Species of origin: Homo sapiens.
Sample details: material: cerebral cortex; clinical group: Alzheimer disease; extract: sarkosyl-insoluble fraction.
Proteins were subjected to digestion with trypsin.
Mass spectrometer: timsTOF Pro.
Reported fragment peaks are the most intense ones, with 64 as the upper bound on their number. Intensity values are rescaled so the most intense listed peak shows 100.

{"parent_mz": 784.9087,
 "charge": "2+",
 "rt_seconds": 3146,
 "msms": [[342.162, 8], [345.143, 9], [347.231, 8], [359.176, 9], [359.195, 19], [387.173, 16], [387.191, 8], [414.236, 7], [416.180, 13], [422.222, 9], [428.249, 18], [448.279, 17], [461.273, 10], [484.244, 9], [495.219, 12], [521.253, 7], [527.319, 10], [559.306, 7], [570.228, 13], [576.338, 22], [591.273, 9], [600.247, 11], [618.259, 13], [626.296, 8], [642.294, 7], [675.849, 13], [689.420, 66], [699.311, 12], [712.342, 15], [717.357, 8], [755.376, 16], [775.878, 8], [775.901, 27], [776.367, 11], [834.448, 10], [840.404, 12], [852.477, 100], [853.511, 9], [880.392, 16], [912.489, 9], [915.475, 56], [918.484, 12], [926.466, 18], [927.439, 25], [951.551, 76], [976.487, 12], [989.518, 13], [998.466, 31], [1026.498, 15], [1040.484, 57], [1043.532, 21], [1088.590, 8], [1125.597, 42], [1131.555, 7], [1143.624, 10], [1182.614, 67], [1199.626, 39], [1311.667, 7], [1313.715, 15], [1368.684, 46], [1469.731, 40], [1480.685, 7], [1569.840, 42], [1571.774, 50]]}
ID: VTGEGC[Propionamide]VYLQTSLK (prob. 0.99)
Molecular formula: C68H113N17O23S; Error: +7.2 ppm; Explained intensity: 47%; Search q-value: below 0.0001; Measured neutral mass: 1567.803 Da; Residues the ladder does not order: S12-K14
Marked peaks:
y3 347.231
y4 448.279
y5 576.338
y6 689.420
y7 852.477
y8 951.551
y9 1125.597
y10 1182.614
y11 1311.667
y12 1368.684
y13 1469.731
b4 387.191
b6 618.259
b8 880.392
y5-NH3 559.306
y12-H2O(2+) 675.849
b6-H2O 600.247
b7-H2O 699.311
a4 359.195
prec-H2O(2+) 775.901
TGEG internal 345.143